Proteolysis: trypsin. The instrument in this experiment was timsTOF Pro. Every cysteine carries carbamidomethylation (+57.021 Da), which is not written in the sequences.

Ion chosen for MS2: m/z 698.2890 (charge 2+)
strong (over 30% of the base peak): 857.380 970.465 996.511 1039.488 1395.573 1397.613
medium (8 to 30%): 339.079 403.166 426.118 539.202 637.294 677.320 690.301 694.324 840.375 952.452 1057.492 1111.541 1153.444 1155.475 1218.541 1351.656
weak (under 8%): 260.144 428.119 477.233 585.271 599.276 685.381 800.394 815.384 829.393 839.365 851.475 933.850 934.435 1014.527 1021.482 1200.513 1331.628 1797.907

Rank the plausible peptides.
{"ELAAHDGYLSCC": "near certain, 99%"}

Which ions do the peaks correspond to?
339.079: y2; 426.118: y3; 539.202: y4; 1153.444: y10; 637.294: b6; 694.324: b7; 857.380: b8; 970.465: b9; 1057.492: b10; 839.365: b8-H2O; 952.452: b9-H2O; 1039.488: b10-H2O; 1395.573: precursor

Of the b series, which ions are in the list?
b6, b7, b8, b9 and b10.